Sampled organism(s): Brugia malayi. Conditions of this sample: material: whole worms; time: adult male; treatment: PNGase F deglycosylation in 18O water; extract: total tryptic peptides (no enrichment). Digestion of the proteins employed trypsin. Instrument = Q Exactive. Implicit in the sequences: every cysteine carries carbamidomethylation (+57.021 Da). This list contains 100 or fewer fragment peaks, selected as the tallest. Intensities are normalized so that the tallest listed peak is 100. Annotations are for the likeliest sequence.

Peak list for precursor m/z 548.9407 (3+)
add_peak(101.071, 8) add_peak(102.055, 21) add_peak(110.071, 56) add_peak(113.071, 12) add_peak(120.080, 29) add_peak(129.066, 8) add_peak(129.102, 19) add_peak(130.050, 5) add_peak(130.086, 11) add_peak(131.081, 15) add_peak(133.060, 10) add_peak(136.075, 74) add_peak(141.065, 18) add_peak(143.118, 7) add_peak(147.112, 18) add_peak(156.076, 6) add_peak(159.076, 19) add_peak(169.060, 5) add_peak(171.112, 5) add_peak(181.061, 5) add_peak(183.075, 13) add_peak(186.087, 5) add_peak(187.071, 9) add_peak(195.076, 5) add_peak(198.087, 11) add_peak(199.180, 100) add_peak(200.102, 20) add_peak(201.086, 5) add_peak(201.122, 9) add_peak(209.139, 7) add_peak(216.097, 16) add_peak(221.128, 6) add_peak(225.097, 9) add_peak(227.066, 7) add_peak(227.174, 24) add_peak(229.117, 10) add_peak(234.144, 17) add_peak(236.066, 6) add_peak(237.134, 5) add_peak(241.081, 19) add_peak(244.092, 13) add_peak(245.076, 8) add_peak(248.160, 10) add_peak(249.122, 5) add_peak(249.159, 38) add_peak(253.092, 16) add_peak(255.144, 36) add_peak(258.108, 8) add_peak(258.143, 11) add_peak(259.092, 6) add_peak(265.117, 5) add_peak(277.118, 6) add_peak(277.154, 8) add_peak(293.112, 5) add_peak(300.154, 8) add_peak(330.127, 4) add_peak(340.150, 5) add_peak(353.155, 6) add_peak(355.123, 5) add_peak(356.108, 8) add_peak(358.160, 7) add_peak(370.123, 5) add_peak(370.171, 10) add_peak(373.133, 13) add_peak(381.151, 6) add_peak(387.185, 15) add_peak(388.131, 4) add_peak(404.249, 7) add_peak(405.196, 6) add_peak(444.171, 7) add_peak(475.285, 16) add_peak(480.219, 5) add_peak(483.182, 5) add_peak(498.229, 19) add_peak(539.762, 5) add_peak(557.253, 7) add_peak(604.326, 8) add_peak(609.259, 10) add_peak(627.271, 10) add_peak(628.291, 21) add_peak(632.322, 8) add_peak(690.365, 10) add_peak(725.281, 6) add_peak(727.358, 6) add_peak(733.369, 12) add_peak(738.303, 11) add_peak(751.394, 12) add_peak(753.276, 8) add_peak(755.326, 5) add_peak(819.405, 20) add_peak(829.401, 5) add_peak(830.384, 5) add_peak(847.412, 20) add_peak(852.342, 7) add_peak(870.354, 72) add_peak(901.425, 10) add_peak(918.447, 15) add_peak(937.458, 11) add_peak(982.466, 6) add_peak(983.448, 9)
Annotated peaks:
147.11 y1
405.20 y3
632.32 y5
733.37 y6
847.41 y7
918.45 y8
200.10 b2
444.17 b4
557.25 b5
628.29 b6
727.36 b7
129.10 y1-H2O
130.09 y1-NH3
258.14 y2-H2O
387.19 y3-H2O
829.40 y7-H2O
830.38 y7-NH3
901.43 y8-NH3
183.08 b2-NH3
101.07 Q immonium
102.06 E immonium
Likeliest peptide: AQEDLAVANTNLEEK, probability 99%
PTMs: none; Theoretical neutral mass: 1643.8002 Da; Intensity explained: 20%; Observed mass: 1643.800 Da
Further peaks fit a co-eluting peptide: LIDQEGADHV (2+), giving b2 227.17, y2 255.14, y3 370.17, y5 498.23, y6 627.27, y7 755.33, y8 870.35